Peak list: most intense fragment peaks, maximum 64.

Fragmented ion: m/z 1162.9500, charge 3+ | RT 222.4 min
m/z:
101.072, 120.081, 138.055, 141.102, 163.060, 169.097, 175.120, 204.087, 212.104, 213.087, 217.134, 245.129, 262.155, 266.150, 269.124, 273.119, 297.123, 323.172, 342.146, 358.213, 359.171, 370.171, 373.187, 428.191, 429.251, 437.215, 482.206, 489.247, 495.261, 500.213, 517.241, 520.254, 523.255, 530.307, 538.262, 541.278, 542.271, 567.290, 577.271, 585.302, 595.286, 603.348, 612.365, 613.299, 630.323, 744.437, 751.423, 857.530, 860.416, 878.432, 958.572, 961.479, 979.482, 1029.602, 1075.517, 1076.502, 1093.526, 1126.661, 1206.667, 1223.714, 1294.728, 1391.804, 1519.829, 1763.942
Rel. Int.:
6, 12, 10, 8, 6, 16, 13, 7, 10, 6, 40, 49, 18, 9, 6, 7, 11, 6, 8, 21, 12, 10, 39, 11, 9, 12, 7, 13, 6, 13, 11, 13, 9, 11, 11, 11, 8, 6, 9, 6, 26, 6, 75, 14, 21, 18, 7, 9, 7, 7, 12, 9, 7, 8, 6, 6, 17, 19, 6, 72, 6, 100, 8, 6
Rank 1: ASNPFLPGGGPATGPSVTNPFQPAPPATLTLNQLR at M+1 - 90%
Modifications: none; Molecular formula: C157H245N43O47; Calculated monoisotopic mass: 3484.8103 Da; Share of listed intensity explained: 68%; Bond coverage: 14 of 34; Residues the ladder does not order: A1-N3, P7-Q22, T30-L31, N32-L34
Matched peaks:
175.12: y1
530.31: y4
744.44: y6
857.53: y7
958.57: y8
1029.60: y9
1126.66: y10
1223.71: y11
612.37: y11^2+
1294.73: y12
1391.80: y13
273.12: b3
370.17: b4
517.24: b5
630.32: b6
1206.67: y11-NH3
603.35: y11-H2O^2+
751.42: y14-H2O^2+
500.21: b5-NH3
613.30: b6-NH3
245.13: a3
489.25: a5
141.10: internal PA-CO
169.10: internal PA
212.10: internal NP
266.15: internal PAP
269.12: internal PGGG
358.21: internal PFL
359.17: internal NPF
373.19: internal PFQ
437.22: internal PGGGPA
541.28: internal PFQPA
101.07: Q immonium
120.08: F immonium

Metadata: Sample organism: Homo sapiens. Recorded for this sample: material: peripheral blood mononuclear cells; treatment: inflammatory stimulation; extract: cytoplasmic protein fraction; method: Q Exactive, shotgun LC-MS/MS. Digestion of the proteins employed trypsin. Precursor fragmentation: HCD.